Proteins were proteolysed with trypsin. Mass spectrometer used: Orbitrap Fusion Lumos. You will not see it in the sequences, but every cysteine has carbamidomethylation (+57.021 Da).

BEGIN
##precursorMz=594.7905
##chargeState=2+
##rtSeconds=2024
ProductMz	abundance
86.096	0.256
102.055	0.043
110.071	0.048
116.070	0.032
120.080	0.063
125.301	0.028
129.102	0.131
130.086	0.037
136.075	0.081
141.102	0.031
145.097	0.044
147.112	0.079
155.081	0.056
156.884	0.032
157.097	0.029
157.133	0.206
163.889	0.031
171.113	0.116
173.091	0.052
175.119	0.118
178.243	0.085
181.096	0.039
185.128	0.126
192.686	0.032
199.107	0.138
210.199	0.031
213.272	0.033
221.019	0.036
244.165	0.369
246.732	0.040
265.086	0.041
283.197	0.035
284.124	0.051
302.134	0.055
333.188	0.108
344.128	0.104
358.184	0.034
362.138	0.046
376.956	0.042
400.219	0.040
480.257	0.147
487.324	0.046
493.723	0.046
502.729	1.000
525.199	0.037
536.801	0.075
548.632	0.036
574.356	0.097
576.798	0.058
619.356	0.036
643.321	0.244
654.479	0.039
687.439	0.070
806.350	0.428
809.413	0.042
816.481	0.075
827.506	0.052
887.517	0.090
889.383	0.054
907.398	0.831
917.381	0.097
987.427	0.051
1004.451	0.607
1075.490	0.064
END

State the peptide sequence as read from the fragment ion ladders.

Neutral precursor mass: 1187.566 Da, from m/z 594.7905 at charge 2+.

y ions: C-terminus first, starting mass water plus a proton (19.018):
y1 175.119: +156.101 = R
y3 333.188: +158.069 = tentatively A + S, or G + T, order unknown
y4 480.257: +147.069 = F
y5 643.321: +163.064 = Y
y6 806.350: +163.029 = M(+31.99)
y7 907.398: +101.048 = T
y8 1004.451: +97.053 = P
y9 1075.490: +71.039 = A
Gap between the last y ion and the whole peptide (MH+): 113.08 = L/I

Combined: LAPTM(diox)YF[gap 158.069]R. These steps give only the mass of each gap. L = Leu or Ile.

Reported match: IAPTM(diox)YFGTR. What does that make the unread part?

GT weighs 158.069, for the gap of 158.069.
Calculated mass 1187.564 Da; observed 1187.566 Da.

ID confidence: strong, 90%
Peak labels: y(8)++ at 502.729, y(7)+ at 907.398, y(8)+ at 1004.451, y(6)+ at 806.350, immonium L/I at 86.096, y(5)+ at 643.321, a(2)+ at 157.133, y(4)+ at 480.257, internal PT at 199.107, b(2)+ at 185.128, y(1)+ at 175.119, internal PT-CO at 171.113, y(3)+ at 333.188, internal PTM(diox)-H2O at 344.128, immonium Y at 136.075, y(9)+ at 1075.490, immonium F at 120.080, y(7)-H2O+ at 889.383, y(8)-NH3+ at 987.427, internal PTM(diox) at 362.138, y(8)-H2O++ at 493.723, internal TM(diox) at 265.086, internal PT-H2O at 181.096, internal PTM(diox)Y at 525.199